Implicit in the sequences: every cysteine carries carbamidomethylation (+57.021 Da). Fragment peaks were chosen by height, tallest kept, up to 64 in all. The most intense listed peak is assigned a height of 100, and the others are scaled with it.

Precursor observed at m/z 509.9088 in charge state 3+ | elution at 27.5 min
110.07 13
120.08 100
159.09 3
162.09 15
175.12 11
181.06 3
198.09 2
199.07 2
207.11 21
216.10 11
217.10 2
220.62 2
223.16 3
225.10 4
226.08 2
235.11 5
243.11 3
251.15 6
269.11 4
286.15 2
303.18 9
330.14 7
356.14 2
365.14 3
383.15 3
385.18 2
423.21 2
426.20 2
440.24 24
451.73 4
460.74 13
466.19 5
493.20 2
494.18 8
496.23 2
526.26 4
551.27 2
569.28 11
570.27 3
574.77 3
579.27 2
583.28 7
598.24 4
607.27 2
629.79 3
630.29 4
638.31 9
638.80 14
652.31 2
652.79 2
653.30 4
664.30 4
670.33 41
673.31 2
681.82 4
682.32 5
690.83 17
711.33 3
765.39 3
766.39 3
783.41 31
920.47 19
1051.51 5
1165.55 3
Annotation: {"y1 +R": 175.12, "y2 +Q": 303.18, "y3 +H": 440.24, "y3 2+": 220.62, "y4 +E": 569.28, "y5 +T": 670.33, "y6 +L": 783.41, "y7 +H": 920.47, "y7 2+": 460.74, "y8 +M": 1051.51, "y8 2+": 526.26, "y9 +N": 1165.55, "y9 2+": 583.28, "y11 2+ +SQ": 690.83, "b2 +FS": 235.11, "y2-NH3": 286.15, "y3-NH3": 423.21, "y4-H2O": 551.27, "y5-NH3": 653.30, "y6-H2O": 765.39, "y6-NH3": 766.39, "y7-H2O 2+": 451.73, "y9-NH3 2+": 574.77, "y10-H2O 2+": 638.31, "y10-NH3 2+": 638.80, "y11-H2O 2+": 681.82, "y11-NH3 2+": 682.32, "b2-H2O": 217.10, "a2": 207.11, "internal SQ-H2O": 198.09, "internal SQ": 216.10, "internal HL-CO": 223.16, "internal QN": 243.11, "internal HL": 251.15, "internal MH": 269.11, "internal SQN": 330.14, "internal NMH": 383.15, "internal NMHL": 496.23, "immonium H": 110.07, "immonium F": 120.08}
Likeliest peptide: FSQNMHLTEHQR 0.99
Formula: C64H98N22O20S; Calculated monoisotopic mass: 1526.7048 Da; Intensity explained: 84%; Bonds covered: 11 of 11; From protein: Endothelial zinc finger protein induced by tumor necrosis factor alpha (ZNF71, Q9NQZ8); Protein positions: 279-290; Observed mass: 1526.705 Da; Residues the ladder does not order: none

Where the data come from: Organism(s): Homo sapiens. Tandem mass spectra were obtained by HCD.